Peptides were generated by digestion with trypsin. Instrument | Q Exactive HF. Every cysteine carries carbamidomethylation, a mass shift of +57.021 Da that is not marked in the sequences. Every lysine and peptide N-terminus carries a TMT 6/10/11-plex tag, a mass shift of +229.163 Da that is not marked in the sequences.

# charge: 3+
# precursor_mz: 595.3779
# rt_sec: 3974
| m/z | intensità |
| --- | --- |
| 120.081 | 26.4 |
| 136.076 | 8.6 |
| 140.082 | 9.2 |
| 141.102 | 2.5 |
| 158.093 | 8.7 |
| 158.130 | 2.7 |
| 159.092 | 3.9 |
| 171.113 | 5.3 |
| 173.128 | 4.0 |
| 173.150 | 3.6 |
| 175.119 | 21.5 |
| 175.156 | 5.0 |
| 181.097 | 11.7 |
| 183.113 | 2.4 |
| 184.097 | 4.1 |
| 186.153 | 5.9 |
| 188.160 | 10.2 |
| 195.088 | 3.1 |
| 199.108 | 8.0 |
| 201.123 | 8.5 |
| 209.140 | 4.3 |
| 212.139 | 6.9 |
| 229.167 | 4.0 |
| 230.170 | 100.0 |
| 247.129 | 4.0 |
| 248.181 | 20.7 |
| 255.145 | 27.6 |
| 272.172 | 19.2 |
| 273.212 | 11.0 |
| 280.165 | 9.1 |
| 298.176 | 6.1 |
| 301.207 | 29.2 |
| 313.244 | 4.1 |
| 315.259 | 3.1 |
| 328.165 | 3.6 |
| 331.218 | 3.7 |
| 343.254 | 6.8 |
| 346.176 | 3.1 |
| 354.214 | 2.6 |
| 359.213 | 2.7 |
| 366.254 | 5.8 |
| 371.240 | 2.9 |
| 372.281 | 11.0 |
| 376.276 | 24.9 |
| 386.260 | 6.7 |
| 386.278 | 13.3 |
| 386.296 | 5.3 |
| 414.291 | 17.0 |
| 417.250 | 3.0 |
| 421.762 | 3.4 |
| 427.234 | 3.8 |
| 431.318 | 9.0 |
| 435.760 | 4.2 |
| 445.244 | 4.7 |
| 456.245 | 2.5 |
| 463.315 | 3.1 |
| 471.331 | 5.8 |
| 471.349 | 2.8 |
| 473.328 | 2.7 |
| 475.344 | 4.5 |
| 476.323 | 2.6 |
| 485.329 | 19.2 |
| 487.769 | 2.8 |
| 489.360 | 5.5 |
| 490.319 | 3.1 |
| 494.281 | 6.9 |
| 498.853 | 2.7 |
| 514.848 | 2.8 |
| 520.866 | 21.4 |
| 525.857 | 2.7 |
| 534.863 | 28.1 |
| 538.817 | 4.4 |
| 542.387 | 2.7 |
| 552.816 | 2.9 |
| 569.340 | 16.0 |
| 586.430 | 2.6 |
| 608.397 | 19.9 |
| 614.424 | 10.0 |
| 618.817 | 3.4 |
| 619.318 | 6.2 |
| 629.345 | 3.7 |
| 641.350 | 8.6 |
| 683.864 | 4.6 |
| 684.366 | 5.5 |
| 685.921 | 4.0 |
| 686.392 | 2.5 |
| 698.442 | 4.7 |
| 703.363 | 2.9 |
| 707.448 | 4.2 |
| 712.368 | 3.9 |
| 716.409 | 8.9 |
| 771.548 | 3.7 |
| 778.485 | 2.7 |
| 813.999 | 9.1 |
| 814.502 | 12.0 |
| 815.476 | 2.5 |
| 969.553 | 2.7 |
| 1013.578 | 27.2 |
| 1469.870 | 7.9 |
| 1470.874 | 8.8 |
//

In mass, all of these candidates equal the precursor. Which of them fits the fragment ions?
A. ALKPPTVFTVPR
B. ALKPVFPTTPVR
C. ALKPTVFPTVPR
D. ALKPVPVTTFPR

Answer: C

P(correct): 0.99
Peak labels: 120.081 is F immonium, 158.093 is y1-NH3+, 175.119 is y1+, 230.170 is tag ion, 255.145 is y2-NH3+, 272.172 is y2+, 273.212 is a1+, 280.165 is int. PTV-H2O, 298.176 is int. PTV, 301.207 is b1+, 328.165 is int. FPT-H2O, 346.176 is int. FPT, 354.214 is y3-NH3+, 371.240 is y3+, 386.278 is b3++, 386.296 is a2+, 414.291 is b2+, 445.244 is int. PTVF, 476.323 is b5-H2O++, 485.329 is b5++, 525.857 is b6-H2O++, 534.863 is b6++, 569.340 is y5+, 608.397 is b7++, 685.921 is y10++, 698.442 is b9-H2O++, 707.448 is b9++, 716.409 is y6+, 771.548 is b3+, 815.476 is y7+, 1013.578 is y9+